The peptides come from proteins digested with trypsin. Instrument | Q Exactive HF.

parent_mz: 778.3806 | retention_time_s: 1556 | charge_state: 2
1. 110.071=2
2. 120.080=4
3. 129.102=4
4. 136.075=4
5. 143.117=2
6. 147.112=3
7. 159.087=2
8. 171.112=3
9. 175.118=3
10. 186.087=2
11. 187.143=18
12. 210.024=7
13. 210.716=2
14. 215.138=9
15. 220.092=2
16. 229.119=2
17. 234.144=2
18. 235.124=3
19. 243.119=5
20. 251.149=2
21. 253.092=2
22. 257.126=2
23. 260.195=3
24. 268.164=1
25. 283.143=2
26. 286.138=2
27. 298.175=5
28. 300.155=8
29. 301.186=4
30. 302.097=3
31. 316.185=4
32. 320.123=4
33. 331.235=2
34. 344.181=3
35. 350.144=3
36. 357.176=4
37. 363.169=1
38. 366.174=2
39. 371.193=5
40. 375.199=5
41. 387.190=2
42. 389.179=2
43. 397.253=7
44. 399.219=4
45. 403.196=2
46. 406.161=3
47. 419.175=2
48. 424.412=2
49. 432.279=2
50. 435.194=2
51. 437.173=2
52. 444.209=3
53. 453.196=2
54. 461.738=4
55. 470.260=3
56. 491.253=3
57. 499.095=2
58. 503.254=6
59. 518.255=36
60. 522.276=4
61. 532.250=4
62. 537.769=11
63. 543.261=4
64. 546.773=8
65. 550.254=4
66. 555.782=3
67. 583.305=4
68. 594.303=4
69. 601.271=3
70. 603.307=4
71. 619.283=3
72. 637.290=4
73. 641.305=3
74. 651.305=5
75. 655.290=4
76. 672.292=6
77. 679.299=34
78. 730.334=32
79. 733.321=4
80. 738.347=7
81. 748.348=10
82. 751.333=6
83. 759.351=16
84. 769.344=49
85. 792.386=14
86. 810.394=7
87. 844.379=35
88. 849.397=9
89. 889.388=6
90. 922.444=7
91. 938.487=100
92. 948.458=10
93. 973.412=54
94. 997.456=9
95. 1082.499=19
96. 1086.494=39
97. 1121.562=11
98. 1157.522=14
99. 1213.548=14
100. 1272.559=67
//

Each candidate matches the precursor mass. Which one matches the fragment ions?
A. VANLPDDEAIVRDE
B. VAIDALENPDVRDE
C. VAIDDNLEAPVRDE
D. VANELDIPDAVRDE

VAIDALENPDVRDE, listed as B. How many b and y ions match? 2 for A, 10 for B, 5 for C and 2 for D.

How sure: 99%
Ion assignments: 1272.559 -> y11, 973.412 -> y8, 1086.494 -> y9, 518.255 -> y4, 844.379 -> y7, 730.334 -> y6, 1157.522 -> y10, 300.155 -> int(AID), 371.193 -> int(AIDA), 399.219 -> b4, 357.176 -> int(LEN), 470.260 -> b5, 171.112 -> b2, 143.117 -> a2